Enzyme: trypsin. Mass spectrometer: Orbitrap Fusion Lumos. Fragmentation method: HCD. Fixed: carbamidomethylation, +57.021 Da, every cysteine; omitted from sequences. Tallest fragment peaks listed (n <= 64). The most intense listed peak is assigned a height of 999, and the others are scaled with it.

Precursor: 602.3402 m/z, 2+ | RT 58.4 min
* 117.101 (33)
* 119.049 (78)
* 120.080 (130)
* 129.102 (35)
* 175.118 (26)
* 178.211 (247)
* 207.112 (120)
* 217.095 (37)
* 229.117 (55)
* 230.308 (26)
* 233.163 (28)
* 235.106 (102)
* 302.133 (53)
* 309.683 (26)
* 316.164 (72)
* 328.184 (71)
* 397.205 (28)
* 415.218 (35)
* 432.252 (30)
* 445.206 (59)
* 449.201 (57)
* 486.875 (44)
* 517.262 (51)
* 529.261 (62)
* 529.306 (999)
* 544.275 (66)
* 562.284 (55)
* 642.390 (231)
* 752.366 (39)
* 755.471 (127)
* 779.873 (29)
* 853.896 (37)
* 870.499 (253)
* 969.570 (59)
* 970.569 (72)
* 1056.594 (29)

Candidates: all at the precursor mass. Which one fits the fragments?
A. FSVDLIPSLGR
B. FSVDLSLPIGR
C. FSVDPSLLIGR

Candidate A, FSVDLIPSLGR.

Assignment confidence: 0.99
Peak labels: 175.118 y1, 432.252 y4, 529.306 y5, 642.390 y6, 755.471 y7, 870.499 y8, 969.570 y9, 1056.594 y10, 235.106 b2, 449.201 b4, 562.284 b5, 217.095 b2-H2O, 316.164 b3-H2O, 544.275 b5-H2O, 207.112 a2, 229.117 int(DL), 302.133 int(SVD), 328.184 int(VDL), 415.218 int(SVDL), 120.080 imm F